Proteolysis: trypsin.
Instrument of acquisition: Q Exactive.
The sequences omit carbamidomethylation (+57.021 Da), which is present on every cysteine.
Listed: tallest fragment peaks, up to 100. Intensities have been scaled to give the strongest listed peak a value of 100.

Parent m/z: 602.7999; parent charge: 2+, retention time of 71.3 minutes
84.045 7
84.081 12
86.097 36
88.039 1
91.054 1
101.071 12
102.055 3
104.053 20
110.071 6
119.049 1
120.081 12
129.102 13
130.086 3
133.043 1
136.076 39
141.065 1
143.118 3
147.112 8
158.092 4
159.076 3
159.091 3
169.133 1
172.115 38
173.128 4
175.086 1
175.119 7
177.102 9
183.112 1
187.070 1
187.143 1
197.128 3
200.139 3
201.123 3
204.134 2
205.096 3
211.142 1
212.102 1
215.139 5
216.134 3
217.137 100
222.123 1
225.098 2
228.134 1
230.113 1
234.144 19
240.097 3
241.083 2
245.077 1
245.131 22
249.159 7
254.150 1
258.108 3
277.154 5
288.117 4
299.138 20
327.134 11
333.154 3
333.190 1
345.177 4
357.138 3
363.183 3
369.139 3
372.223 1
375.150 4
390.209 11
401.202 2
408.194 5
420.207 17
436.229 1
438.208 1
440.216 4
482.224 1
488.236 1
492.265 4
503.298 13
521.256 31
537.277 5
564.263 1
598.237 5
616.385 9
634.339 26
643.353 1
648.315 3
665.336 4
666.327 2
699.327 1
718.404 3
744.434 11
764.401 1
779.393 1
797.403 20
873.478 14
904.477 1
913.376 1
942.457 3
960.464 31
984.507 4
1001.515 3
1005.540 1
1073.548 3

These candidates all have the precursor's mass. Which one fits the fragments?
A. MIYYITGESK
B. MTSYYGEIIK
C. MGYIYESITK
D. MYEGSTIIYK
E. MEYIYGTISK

Choice A (MIYYITGESK).

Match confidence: 99%
Fragment assignments: 147.11 y1; 234.14 y2; 363.18 y3; 420.21 y4; 521.26 y5; 634.34 y6; 797.40 y7; 960.46 y8; 1073.55 y9; 537.28 y9 2+; 245.13 b2; 408.19 b3; 129.10 y1-H2O; 130.09 y1-NH3; 216.13 y2-H2O; 345.18 y3-H2O; 779.39 y7-H2O; 942.46 y8-H2O; 666.33 b5-H2O; 217.14 a2; 141.07 TG-H2O internal; 159.08 TG internal; 187.07 GE internal; 187.14 IT-CO internal; 197.13 IT-H2O internal; 215.14 IT internal; 249.16 IY-CO internal; 277.15 IY internal; 288.12 TGE internal; 299.14 YY-CO internal; 327.13 YY internal; 375.15 TGES internal; 401.20 ITGE internal; 440.22 IYY internal; 84.05 immonium E-H2O; 84.08 immonium K-NH3; 86.10 immonium L/I; 102.06 immonium E; 104.05 immonium M; 136.08 immonium Y